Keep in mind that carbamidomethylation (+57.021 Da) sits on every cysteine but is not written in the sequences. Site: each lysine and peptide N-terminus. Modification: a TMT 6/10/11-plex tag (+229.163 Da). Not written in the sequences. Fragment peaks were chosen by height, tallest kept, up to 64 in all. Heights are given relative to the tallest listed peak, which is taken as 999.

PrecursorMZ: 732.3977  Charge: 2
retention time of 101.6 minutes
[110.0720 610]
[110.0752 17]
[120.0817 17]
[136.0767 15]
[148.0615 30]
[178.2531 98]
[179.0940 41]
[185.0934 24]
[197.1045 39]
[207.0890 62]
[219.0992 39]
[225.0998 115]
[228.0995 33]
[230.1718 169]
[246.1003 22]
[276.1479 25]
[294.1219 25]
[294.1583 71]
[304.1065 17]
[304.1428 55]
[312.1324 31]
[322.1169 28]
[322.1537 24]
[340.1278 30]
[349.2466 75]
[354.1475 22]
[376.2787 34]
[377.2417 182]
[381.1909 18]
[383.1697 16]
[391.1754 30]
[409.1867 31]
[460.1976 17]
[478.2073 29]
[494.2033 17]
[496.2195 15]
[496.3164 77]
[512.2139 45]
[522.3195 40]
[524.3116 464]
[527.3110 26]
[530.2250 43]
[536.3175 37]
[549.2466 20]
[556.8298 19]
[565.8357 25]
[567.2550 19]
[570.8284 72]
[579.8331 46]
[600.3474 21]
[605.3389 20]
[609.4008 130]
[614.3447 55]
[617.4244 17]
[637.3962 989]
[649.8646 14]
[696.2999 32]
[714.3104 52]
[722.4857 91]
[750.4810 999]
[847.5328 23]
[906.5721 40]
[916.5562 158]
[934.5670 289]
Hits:
1. FFLIPSHSSAE, almost certain, 99%
Modifications: only the fixed ones
Monoisotopic mass: 1462.7659 Da
Organism: Desulfitobacterium hafniense
Cleavage: one end was not made by the enzyme
Stretches of unproven order: none
Peak identities:
ion	m/z
y1	148.0615
y2	219.0992
y5	530.2250
y7	714.3104
b1	377.2417
b2	524.3116
b3	637.3962
b4	750.4810
b5	847.5328
b6	934.5670
b7 2+	536.3175
b8 2+	579.8331
y5-H2O	512.2139
y7-H2O	696.2999
b6-H2O	916.5562
b7-H2O 2+	527.3110
b8-H2O 2+	570.8284
b9-H2O 2+	614.3447
b10-H2O 2+	649.8646
a1	349.2466
a2	496.3164
a3	609.4008
a4	722.4857
a6	906.5721
PS internal	185.0934
SH-CO internal	197.1045
SH-H2O internal	207.0890
SH internal	225.0998
SHS-H2O internal	294.1219
PSH-H2O internal	304.1428
SHS internal	312.1324
PSH internal	322.1537
HSSA internal	383.1697
PSHS internal	409.1867
PSHSS internal	496.2195
PSHSSA internal	567.2550
imm(H)	110.0720
imm(F)	120.0817
tag ion	230.1718

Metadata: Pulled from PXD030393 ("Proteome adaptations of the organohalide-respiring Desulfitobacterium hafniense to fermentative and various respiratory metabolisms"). The sample analysed here came from Desulfitobacterium hafniense DCB-2. Sample details: strain: DCB-2; material: cells; extract: OFF-Gel peptide fraction; fraction: 05. Proteolysis: trypsin. Mass spectrometer: Orbitrap Fusion Lumos. Fragmentation method: HCD.